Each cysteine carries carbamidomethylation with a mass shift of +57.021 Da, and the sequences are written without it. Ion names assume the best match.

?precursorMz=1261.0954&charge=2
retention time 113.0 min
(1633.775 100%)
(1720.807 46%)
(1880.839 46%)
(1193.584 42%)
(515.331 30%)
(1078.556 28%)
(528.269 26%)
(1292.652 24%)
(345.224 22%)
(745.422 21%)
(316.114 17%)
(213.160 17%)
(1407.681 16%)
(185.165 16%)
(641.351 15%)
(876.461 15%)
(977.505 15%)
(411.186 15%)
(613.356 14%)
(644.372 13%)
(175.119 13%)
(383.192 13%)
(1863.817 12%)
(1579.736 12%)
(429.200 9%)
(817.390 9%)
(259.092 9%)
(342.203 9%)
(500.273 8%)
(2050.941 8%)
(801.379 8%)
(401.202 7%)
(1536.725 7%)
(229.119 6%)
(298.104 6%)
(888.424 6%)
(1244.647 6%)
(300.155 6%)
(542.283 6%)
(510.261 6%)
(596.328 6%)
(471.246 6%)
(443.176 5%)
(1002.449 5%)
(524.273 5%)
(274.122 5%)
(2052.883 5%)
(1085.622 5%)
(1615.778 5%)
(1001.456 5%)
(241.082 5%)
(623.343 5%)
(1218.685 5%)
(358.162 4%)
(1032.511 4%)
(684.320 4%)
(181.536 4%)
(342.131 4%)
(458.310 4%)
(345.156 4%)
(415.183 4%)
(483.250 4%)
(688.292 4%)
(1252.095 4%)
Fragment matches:
175.119: y1
185.165: a2
213.160: b2
229.119: internal-VE
241.082: internal-EE-H2O
259.092: internal-EE
274.122: internal-IC
298.104: internal-EEG-H2O
300.155: internal-EGI
316.114: internal-EEG
342.131: internal-PED
342.203: b3
345.224: y3
358.162: internal-VEE
401.202: internal-TEGL
415.183: internal-VEEG
429.200: internal-EEGI
458.310: y4
471.246: b4
500.273: a5
510.261: b5-H2O
515.331: y5
528.269: b5
613.356: a6
623.343: b6-H2O
641.351: b6
644.372: y6
745.422: y7
801.379: b7
817.390: y15^2
876.461: y8
977.505: y9
1078.556: y10
1193.584: y11
1252.095: precursor-H2O^2
1292.652: y12
1407.681: y13
1536.725: y14
1615.778: y15-H2O
1633.775: y15
1720.807: y16
1863.817: y17-NH3
1880.839: y17
2050.941: y19
Rank 1: LVEEGICSPEDVDTTMTEGLGLR
Reliability: very strong
Chemical formula: C104H173N27O41S2
Error: +1.5 ppm
Intensity explained: 85%
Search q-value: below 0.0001
Measured neutral mass: 2520.176 Da

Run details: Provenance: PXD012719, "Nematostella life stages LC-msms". Species of origin: Nematostella vectensis. Digestion enzyme: trypsin. Instrument used: Q Exactive. Fragmentation used: HCD.